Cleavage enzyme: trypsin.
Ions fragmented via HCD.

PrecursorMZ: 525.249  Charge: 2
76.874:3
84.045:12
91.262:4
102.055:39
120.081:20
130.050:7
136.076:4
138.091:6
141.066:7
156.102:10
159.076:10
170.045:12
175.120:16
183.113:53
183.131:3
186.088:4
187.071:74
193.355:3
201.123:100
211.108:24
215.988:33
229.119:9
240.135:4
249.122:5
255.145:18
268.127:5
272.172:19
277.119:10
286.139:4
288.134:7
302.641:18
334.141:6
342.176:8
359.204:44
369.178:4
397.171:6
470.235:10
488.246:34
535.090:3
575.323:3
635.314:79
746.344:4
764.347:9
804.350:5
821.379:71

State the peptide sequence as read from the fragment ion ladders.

In neutral form, the 2+ precursor at m/z 525.249 has a mass of 1048.483 Da.

y ladder, read from the C-terminal end, beginning with water plus a proton (19.018):
y1 175.120: +156.102 = R
y2 272.172: +97.052 = P
y3 359.204: +87.032 = S
y4 488.246: +129.042 = E
y5 635.314: +147.068 = F
y ion 821.379: +186.065 = a gap consistent with W, or A + D, or E + G
Beyond the last y ion, up to the whole peptide (MH+): 228.11 = a gap consistent with D + L/I, or E + V, or M + P

Reading from the N-terminal end, the b series starts at a proton (1.007):
b2 229.119: +228.112 = a gap consistent with D + L/I, or E + V, or M + P
b3 286.139: +57.020 = G

Joining the ladders at b 286.139 and y 635.314: 129.05 = E

From these steps alone: [228.112]GEFESPR.

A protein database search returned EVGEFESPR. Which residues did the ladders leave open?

228.112: EV, 228.111 by calculation
Peptide mass: 1048.483 Da (calculated).

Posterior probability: 0.99
Annotated peaks:
84.045,immonium E-H2O
102.055,a1
120.081,immonium F
159.076,int(GE-CO)
175.120,y1
187.071,int(GE)
201.123,a2
211.108,b2-H2O
229.119,b2
249.122,int(EF-CO)
255.145,y2-NH3
268.127,b3-H2O
272.172,y2
277.119,int(EF)
286.139,b3
334.141,int(GEF)
342.176,y3-NH3
359.204,y3
397.171,b4-H2O
470.235,y4-H2O
488.246,y4
635.314,y5
746.344,y6-H2O
804.350,y7-NH3
821.379,y7